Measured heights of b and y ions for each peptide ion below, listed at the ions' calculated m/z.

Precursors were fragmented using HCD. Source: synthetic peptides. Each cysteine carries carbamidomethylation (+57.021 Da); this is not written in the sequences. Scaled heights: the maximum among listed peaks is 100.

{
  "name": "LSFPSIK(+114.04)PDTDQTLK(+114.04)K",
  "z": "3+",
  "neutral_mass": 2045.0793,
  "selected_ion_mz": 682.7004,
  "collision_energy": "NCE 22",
  "peaks": [[147.113, 2, "y1"], [201.123, 6, "b2"], [348.192, 2, "b3"], [389.251, 2, "y2"], [474.261, 1, "y7^2"], [502.335, 2, "y3"], [580.301, 11, "y9^2"], [603.382, 3, "y4"], [645.361, 2, "b6"], [701.370, 8, "y10^2"], [731.441, 2, "y5"], [757.912, 4, "y11^2"], [801.428, 8, "y12^2"], [846.468, 1, "y6"], [849.955, 100, "y13^2"], [887.499, 3, "b7"], [923.489, 15, "y14^2"], [947.516, 2, "y7"], [950.494, 2, "b15^2"], [967.005, 9, "y15^2"], [1159.595, 8, "y9"]]
}

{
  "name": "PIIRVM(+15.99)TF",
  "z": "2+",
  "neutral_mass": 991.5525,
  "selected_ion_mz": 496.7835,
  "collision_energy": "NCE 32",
  "peaks": [[166.086, 31, "y1"], [211.144, 46, "b2"], [240.668, 3, "b4^2"], [267.134, 22, "y2"], [290.202, 4, "b5^2"], [324.228, 2, "b3"], [363.720, 30, "b6^2"], [414.169, 2, "y3"], [414.244, 10, "b7^2"], [480.329, 13, "b4"], [513.238, 1, "y4"], [579.398, 8, "b5"], [669.339, 16, "y5"], [726.433, 19, "b6"], [782.423, 100, "y6"], [827.481, 7, "b7"], [895.507, 43, "y7"]]
}

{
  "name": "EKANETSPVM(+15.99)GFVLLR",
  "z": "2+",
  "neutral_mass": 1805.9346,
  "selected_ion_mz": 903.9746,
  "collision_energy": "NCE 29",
  "peaks": [[175.119, 22, "y1"], [258.145, 16, "b2"], [288.203, 12, "y2"], [329.182, 27, "b3"], [401.287, 15, "y3"], [443.225, 9, "b4"], [500.355, 8, "y4"], [524.305, 7, "y9^2"], [567.821, 5, "y10^2"], [572.267, 12, "b5"], [673.315, 13, "b6"], [704.445, 28, "y6"], [760.347, 12, "b7"], [839.453, 23, "y15^2"], [851.481, 14, "y7"], [950.549, 5, "y8"], [1047.602, 100, "y9"], [1134.634, 59, "y10"], [1235.682, 60, "y11"], [1364.724, 21, "y12"], [1406.662, 5, "b13"], [1478.767, 24, "y13"], [1549.804, 35, "y14"], [1632.830, 5, "b15"]]
}

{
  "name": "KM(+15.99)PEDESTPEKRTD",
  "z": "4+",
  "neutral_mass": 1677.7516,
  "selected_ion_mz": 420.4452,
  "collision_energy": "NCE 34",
  "peaks": [[134.045, 1, "y1"], [138.572, 2, "b2^2"], [235.092, 1, "y2"], [251.620, 4, "b4^2"], [276.138, 30, "b2"], [324.669, 2, "y5^2"], [373.190, 100, "b3"], [391.194, 8, "y3"], [423.719, 20, "y7^2"], [467.235, 19, "y8^2"], [502.233, 7, "b4"], [519.289, 20, "y4"], [531.757, 17, "y9^2"], [589.270, 18, "y10^2"], [617.260, 8, "b5"], [644.790, 6, "b11^2"], [648.331, 15, "y5"], [745.384, 48, "y6"], [846.432, 4, "y7"], [933.464, 3, "y8"]]
}

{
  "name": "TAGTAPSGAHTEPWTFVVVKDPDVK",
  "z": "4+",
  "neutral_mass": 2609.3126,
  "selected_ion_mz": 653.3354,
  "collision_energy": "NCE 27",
  "peaks": [[147.113, 15, "y1"], [173.092, 76, "b2"], [230.114, 19, "b3"], [246.181, 72, "y2"], [331.161, 10, "b4"], [400.729, 3, "y7^2"], [402.198, 6, "b5"], [450.263, 3, "y8^2"], [458.261, 71, "y4"], [499.798, 4, "y9^2"], [573.288, 10, "y5"], [701.383, 13, "y6"], [704.697, 4, "y19^3"], [718.360, 2, "b21^3"], [737.048, 70, "y20^3"], [760.727, 30, "y21^3"], [765.422, 10, "y13^2"], [789.053, 3, "b23^3"], [794.409, 9, "y22^3"], [800.451, 17, "y7"], [813.417, 100, "y23^3"], [829.943, 5, "y14^2"], [837.096, 11, "y24^3"], [880.467, 6, "y15^2"], [899.520, 16, "y8"], [948.996, 7, "y16^2"], [998.588, 7, "y9"], [1019.523, 2, "b20^2"], [1105.068, 6, "y20^2"], [1145.656, 3, "y10"]]
}

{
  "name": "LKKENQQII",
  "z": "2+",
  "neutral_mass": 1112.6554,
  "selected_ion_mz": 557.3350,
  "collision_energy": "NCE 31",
  "peaks": [[132.102, 21, "y1"], [242.186, 24, "b2"], [245.186, 37, "y2"], [307.187, 2, "b5^2"], [370.281, 5, "b3"], [371.216, 21, "b6^2"], [435.246, 73, "b7^2"], [491.788, 51, "b8^2"], [499.324, 13, "b4"], [500.793, 16, "y8^2"], [501.303, 3, "y4"], [613.367, 10, "b5"], [869.484, 100, "b7"], [872.484, 33, "y7"], [982.568, 17, "b8"], [1000.579, 8, "y8"]]
}

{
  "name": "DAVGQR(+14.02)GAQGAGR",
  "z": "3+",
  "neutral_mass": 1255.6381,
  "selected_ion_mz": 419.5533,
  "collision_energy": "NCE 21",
  "peaks": [[187.071, 15, "b2"], [286.140, 6, "b3"], [360.199, 5, "y4"], [393.720, 2, "y8^2"], [457.749, 6, "y9^2"], [477.741, 4, "b10^2"], [486.260, 100, "y10^2"], [488.258, 3, "y5"], [535.794, 56, "y11^2"], [616.316, 1, "y7"], [769.395, 1, "b8"]]
}

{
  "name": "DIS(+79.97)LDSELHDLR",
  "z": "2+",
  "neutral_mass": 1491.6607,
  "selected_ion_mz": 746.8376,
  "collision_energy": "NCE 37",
  "peaks": [[175.119, 29, "y1"], [229.118, 17, "b2"], [288.203, 100, "y2"], [396.117, 7, "b3"], [403.230, 21, "y3"], [435.227, 5, "y7^2"], [492.741, 4, "y8^2"], [540.289, 26, "y4"], [653.373, 28, "y5"], [782.416, 11, "y6"], [869.448, 50, "y7"], [984.474, 70, "y8"], [1097.559, 15, "y9"]]
}

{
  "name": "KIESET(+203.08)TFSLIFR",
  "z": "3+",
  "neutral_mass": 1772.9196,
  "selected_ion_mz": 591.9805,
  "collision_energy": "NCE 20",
  "peaks": [[175.119, 3, "y1"], [274.681, 4, "y4^2"], [318.197, 16, "y5^2"], [322.187, 34, "y2"], [371.229, 3, "b3"], [391.732, 39, "y6^2"], [435.271, 86, "y3"], [442.255, 8, "y7^2"], [548.355, 47, "y4"], [587.304, 8, "b5"], [613.793, 9, "b9^2"], [635.388, 100, "y5"], [670.335, 3, "b10^2"], [782.456, 55, "y6"], [883.504, 14, "y7"], [891.431, 4, "b6"], [992.478, 28, "b7"], [1139.547, 8, "b8"]]
}

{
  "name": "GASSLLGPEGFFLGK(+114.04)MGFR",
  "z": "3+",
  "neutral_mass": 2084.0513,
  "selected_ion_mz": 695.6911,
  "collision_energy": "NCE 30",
  "peaks": [[129.066, 11, "b2"], [175.119, 11, "y1"], [216.098, 6, "b3"], [379.209, 14, "y3"], [405.208, 7, "y6^2"], [416.214, 13, "b5"], [461.750, 3, "y7^2"], [510.249, 20, "y4"], [529.298, 8, "b6"], [608.818, 3, "y9^2"], [637.329, 5, "y10^2"], [750.377, 63, "y12^2"], [752.387, 9, "y5"], [778.888, 100, "y13^2"], [809.409, 69, "y6"], [835.430, 55, "y14^2"], [891.972, 5, "y15^2"], [922.493, 40, "y7"], [935.488, 4, "y16^2"], [1069.561, 40, "y8"], [1216.630, 11, "y9"], [1273.651, 20, "y10"], [1402.694, 5, "y11"]]
}